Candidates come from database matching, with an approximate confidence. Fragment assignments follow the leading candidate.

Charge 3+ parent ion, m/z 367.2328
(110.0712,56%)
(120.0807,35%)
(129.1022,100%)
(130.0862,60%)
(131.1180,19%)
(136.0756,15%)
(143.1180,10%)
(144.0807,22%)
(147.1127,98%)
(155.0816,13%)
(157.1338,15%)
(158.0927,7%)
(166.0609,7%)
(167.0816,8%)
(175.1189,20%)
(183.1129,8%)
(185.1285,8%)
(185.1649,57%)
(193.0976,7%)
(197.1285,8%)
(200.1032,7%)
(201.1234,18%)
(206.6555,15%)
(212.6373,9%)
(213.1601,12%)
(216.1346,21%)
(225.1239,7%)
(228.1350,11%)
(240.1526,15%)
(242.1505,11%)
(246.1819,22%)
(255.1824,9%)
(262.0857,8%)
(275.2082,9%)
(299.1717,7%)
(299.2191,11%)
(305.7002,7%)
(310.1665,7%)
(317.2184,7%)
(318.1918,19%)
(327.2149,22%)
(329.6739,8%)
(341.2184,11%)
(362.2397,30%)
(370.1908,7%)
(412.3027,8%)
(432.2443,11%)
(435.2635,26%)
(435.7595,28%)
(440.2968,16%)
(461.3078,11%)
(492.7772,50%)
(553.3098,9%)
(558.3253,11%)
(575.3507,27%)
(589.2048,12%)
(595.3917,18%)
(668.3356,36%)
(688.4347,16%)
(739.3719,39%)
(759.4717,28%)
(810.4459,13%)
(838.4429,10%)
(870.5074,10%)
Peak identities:
ion	m/z
y(1)	147.1127
y(2)	275.2082
y(3)	362.2397
y(4)	461.3078
y(5)	575.3507
y(6)	688.4347
y(7)	759.4717
b(2)	213.1601
b(3)	341.2184
y(1)-H2O	129.1022
y(1)-NH3	130.0862
y(5)-NH3	558.3253
y(8)-NH3	870.5074
y(8)-H2O 2+	435.2635
y(8)-NH3 2+	435.7595
a(2)	185.1649
int ALN	299.1717
Best match: VLQALNVSKK
Est. probability: 0.99
Modifications: none; Formula: C49H90N14O14; Error: +0.4 ppm; Share of listed intensity explained: 43%; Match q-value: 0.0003; Precursor neutral mass: 1098.677 Da; Order taken from the database: V1-L2

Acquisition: Protein cleavage by trypsin. Fragmentation: HCD; instrument: Orbitrap Exploris 480.